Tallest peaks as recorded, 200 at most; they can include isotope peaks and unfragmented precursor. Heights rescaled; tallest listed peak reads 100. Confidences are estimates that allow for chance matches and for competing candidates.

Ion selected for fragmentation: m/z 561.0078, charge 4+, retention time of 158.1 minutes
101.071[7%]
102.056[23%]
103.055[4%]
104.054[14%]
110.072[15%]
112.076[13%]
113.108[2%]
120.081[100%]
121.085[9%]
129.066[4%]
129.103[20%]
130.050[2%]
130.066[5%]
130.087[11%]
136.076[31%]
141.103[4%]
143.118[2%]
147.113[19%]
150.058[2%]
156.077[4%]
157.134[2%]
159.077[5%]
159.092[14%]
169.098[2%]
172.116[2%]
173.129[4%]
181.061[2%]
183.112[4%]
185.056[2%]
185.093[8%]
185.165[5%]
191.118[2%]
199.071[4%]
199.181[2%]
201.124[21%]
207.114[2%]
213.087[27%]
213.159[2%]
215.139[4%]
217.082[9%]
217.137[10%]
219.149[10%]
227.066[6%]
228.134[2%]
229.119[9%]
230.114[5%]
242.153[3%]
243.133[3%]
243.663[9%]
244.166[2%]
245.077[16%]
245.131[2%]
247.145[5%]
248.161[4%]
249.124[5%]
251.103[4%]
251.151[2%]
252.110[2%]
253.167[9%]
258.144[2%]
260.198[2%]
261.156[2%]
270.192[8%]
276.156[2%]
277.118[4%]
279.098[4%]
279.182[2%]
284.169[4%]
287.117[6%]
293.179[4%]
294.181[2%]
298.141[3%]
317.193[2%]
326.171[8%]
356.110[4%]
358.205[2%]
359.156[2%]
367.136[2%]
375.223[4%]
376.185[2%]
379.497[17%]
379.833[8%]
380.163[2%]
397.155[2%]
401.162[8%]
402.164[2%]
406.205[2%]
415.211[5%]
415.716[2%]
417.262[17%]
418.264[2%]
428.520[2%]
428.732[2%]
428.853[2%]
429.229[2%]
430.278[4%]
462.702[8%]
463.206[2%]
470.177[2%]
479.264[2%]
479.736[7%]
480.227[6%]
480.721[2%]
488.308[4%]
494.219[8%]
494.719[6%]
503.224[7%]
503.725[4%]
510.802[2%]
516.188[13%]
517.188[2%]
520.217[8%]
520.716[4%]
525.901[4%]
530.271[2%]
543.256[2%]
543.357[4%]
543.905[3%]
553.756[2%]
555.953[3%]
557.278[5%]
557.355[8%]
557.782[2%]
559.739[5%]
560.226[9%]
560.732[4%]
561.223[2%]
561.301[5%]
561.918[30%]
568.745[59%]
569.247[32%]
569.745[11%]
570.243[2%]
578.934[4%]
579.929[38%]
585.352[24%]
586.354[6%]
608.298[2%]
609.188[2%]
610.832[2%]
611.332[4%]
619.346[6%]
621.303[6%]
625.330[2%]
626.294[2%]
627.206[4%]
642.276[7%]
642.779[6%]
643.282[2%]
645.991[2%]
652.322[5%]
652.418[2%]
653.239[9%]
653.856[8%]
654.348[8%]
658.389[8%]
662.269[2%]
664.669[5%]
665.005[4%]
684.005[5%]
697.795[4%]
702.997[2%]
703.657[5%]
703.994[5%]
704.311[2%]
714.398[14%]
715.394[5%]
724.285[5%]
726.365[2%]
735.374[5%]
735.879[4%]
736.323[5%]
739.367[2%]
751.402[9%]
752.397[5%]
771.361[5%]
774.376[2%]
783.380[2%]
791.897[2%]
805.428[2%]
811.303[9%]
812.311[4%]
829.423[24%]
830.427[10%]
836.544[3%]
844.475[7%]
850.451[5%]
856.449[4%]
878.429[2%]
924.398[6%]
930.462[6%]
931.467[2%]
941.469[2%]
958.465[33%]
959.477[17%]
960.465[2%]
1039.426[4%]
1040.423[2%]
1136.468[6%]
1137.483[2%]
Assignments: 150.058 = y1, 287.117 = y2, 401.162 = y3, 516.188 = y4, 653.239 = y5, 724.285 = y6, 924.398 = y8, 462.702 = y8 2+, 1039.426 = y9, 520.217 = y9 2+, 1136.468 = y10, 568.745 = y10 2+, 379.497 = y10 3+, 642.276 = y11 2+, 428.520 = y11 3+, 270.192 = b2, 417.262 = b3, 585.352 = b5, 293.179 = b5 2+, 714.398 = b6, 829.423 = b7, 415.211 = b7 2+, 958.465 = b8, 479.736 = b8 2+, 397.155 = y7-H2O 2+, 697.795 = y12-H2O 2+, 253.167 = b2-NH3, 406.205 = b7-H2O 2+, 557.355 = a5, 141.103 = internal-PA-CO, 159.077 = internal-SA, 169.098 = internal-PA, 173.129 = internal-LS-CO, 183.112 = internal-LS-H2O, 185.093 = internal-PD-CO, 201.124 = internal-LS, 213.087 = internal-PD, 217.082 = internal-ED-CO, 227.066 = internal-ED-H2O, 229.119 = internal-DL, 245.077 = internal-ED, 245.131 = internal-FP, 249.124 = internal-EF-CO, 252.110 = internal-NH, 277.118 = internal-EF, 298.141 = internal-PAE, 326.171 = internal-PDL, 367.136 = internal-HN[Deamidated]N, 621.303 = internal-PDLSAH, 102.056 = immonium E, 104.054 = immonium M, 110.072 = immonium H, 120.081 = immonium F, 121.085 = immonium F 13C, 379.833 = y10 3+ 13C, 402.164 = y3 13C, 415.716 = b7 2+ 13C, 418.264 = b3 13C, 428.853 = y11 3+ 13C, 463.206 = y8 2+ 13C, 517.188 = y4 13C, 520.716 = y9 2+ 13C, 569.247 = y10 2+ 13C, 569.745 = y10 2+ 13C2, 570.243 = y10 2+ 13C3, 586.354 = b5 13C, 642.779 = y11 2+ 13C, 643.282 = y11 2+ 13C2, 830.427 = b7 13C, 959.477 = b8 13C, 1040.423 = y9 13C
Candidates, best first:
- LRFPAEDEFPDLSAHN[Deamidated]NHM [0.85]
- LRFPAEDEFPDLSAHNN[Deamidated]HM [0.10]
Molecular formula: C98H141N27O32S | Calculated mass: 2239.9957 Da | Error: +2.9 ppm | Share of listed intensity explained: 54% | Backbone bonds with an ion: 15 of 18 | Taxon: Homo sapiens | Precursor neutral mass: 2240.002 Da | Residues whose order the peaks leave open: L1-R2, P4-A5, L12-S13

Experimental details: The analysed material came from Homo sapiens. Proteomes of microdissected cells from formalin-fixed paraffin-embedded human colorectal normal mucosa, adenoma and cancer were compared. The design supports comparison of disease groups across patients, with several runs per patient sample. Fragmentation technique: HCD.